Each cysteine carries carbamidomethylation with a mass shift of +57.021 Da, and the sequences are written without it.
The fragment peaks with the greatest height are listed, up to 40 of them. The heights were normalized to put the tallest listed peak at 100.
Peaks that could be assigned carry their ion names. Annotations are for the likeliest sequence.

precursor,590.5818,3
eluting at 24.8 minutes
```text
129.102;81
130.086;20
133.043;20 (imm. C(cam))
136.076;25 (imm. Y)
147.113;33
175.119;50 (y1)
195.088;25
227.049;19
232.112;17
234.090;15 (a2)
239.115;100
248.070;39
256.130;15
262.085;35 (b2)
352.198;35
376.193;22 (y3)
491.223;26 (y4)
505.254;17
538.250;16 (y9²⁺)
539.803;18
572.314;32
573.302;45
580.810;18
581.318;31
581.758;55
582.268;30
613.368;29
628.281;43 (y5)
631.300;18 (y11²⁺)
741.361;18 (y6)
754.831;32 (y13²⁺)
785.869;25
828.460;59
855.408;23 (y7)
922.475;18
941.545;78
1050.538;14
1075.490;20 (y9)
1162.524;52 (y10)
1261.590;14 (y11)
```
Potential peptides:
1. TCSCVSGYNLHDNSR (confidence 0.99)
Explained intensity: 33% | Bonds covered: 10 of 14 | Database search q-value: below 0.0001
Looks chimeric with: THITNPAQGLK, charge 2, m/z 590.33; its peaks: 147.113 y1; 239.115 b2; 352.198 b3; 613.368 y6; 828.460 y8; 941.545 y9

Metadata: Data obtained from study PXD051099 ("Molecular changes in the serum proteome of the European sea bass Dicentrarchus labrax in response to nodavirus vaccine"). The sample derives from Dicentrarchus labrax. The study characterises the serum proteome of European sea bass by shotgun proteomics and compares serum from fish vaccinated against red-spotted grouper nervous necrosis nodavirus (RGNNV) with serum from unvaccinated fish. Experimental condition: material: blood serum. Enzyme: trypsin. The measurements were made on Orbitrap Exploris 480.